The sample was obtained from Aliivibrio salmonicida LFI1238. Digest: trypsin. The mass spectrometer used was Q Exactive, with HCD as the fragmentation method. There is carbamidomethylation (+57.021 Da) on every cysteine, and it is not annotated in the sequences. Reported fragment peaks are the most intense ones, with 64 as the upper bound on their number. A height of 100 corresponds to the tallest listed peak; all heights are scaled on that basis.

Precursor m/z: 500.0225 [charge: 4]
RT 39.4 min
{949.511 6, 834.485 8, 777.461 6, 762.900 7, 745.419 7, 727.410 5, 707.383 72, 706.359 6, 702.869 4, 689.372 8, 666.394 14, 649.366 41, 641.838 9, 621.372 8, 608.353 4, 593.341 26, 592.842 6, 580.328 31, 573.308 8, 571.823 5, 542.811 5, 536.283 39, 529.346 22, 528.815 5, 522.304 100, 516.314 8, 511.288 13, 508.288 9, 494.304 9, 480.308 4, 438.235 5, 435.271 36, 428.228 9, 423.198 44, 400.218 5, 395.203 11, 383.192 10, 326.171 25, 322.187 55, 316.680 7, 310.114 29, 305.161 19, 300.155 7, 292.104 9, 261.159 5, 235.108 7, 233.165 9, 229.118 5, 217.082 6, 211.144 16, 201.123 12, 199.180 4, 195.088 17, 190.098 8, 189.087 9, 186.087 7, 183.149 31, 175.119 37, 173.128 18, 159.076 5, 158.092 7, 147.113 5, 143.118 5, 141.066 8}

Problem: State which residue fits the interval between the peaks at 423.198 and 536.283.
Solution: Peak-to-peak difference 113.085; matches leucine or isoleucine (L/I), residue mass 113.084.

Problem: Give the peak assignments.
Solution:
175.119 y1
322.187 y2
435.271 y3
522.304 y4
593.341 y5
707.383 y7
195.088 b2
310.114 b3
423.198 b4
536.283 b5
649.366 b6
777.461 b7
494.304 b9^2
580.328 b11^2
702.869 b14^2
158.092 y1-NH3
305.161 y2-NH3
316.680 y6-H2O^2
689.372 y7-H2O
292.104 b3-H2O
542.811 b10-H2O^2
395.203 a4
508.288 a5
621.372 a6
141.066 internal-AS-H2O
159.076 internal-AS
173.128 internal-SI-CO
183.149 internal-PL-CO
186.087 internal-GGA
201.123 internal-SI
211.144 internal-PL
229.118 internal-DI
233.165 internal-IF-CO
261.159 internal-IF
326.171 internal-PLD
383.192 internal-PLDG

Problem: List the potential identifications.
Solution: HGDIILKPLDGMGGASIFR (0.99)

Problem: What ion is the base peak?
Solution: It is y4 at m/z 522.304: the last 4 residues (SIFR), charge 1+.

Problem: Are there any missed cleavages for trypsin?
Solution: Zero missed sites.